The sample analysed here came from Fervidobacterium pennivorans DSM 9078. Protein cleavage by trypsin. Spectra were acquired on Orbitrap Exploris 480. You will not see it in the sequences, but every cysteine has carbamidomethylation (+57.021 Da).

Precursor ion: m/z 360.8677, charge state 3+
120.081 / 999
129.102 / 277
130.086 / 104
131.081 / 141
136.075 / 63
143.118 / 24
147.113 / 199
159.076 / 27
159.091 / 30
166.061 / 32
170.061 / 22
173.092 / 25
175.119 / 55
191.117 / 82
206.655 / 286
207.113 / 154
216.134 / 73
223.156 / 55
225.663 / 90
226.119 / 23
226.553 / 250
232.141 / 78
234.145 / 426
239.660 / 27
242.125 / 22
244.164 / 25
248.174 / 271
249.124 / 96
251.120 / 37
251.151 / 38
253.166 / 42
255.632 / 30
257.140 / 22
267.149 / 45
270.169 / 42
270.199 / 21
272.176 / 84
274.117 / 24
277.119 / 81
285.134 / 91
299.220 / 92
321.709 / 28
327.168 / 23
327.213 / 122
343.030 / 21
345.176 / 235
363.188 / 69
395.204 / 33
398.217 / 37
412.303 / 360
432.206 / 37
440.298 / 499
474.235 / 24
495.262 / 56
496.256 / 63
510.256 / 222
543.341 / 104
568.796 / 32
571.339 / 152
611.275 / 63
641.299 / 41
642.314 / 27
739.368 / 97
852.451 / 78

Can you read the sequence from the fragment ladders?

A precursor at m/z 360.8677 with charge 3+ means a neutral mass of 1079.581 Da.

y series, read from the C-terminus, starting from water plus a proton (19.018):
y1 147.113: +128.095 = K
y2 234.145: +87.032 = S
y3 363.188: +129.043 = E
y4 510.256: +147.068 = F
y5 641.299: +131.043 = M
Mass difference, last y ion to MH+: 439.29 = an unassigned stretch

In the b series, reading runs from the N-terminus and begins at a proton (1.007):
b? 327.213: +326.206 = an unassigned stretch
b? 440.298: +113.085 = L/I
b? 571.339: +131.041 = M

Reading, N- to C-terminus: {326.206}LMFESK (unresolved stretches are given as masses). Read L as L or I.

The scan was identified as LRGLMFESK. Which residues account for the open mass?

326.206 = LRG (calculated 326.207)
Peptide mass: 1079.580 Da (calculated).

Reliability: 99%
Peak assignments: immonium F (120.081); y1-H2O (129.102); y1-NH3 (130.086); y1 (147.113); y3-H2O++ (173.092); y2-H2O (216.134); y2 (234.145); internal FE-CO (249.124); b2-NH3 (253.166); y4++ (255.632); internal FE (277.119); a3 (299.220); b3 (327.213); y3-H2O (345.176); y3 (363.188); a4 (412.303); b4 (440.298); y4 (510.256); a5 (543.341); b5 (571.339); y5 (641.299)